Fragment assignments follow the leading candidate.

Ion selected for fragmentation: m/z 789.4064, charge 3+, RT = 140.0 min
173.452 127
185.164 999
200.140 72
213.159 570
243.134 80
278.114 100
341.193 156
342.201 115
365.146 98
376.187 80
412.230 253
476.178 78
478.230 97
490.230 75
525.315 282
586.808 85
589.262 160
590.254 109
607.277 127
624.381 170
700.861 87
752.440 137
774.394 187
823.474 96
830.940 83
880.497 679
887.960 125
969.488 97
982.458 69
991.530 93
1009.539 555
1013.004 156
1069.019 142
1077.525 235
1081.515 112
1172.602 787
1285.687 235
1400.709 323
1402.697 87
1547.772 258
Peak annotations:
y3 +GHK 341.193
y4 +A 412.230
y5 +L 525.315
y6 +V 624.381
y7 +Q 752.440
y8 +A 823.474
y9 +G 880.497
y10 +E 1009.539
y11 +Y 1172.602
y11^2 586.808
y12 +I 1285.687
y13 +D 1400.709
y13^2 700.861
y14 +F 1547.772
y14^2 774.394
y15^2 +L 830.940
y16^2 +N 887.960
y17^2 +Y 969.488
y18^2 +S 1013.004
y19^2 +E 1077.525
b2 +VL 213.159
b3 +E 342.201
b9 1081.515
y10-H2O 991.530
y19-NH3^2 1069.019
a2 185.164
internal-LE 243.134
internal-YN 278.114
internal-SYN 365.146
internal-LFD 376.187
internal-SYNL 478.230
internal-NLFD 490.230
Proposed peptide: VLESYNLFDIYEGAQVLAGHK, probability 99%
Calculated monoisotopic mass: 2365.1954 Da
Matched intensity: 90%
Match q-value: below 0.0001
Protein match: Phenylalanine--tRNA ligase beta subunit (pheT, C0D4Q7)
Protein positions: 747-767
Taxon: [Clostridium] asparagiforme
Neutral mass: 2365.197 Da
Residues whose order the peaks leave open: V1-L2, G19-K21

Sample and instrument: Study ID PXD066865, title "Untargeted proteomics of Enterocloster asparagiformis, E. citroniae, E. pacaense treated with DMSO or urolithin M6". Sample details: material: cell lysate; treatment: vehicle (DMSO); time: 4 h. The peptides result from digestion with trypsin. Instrument used: Orbitrap Fusion.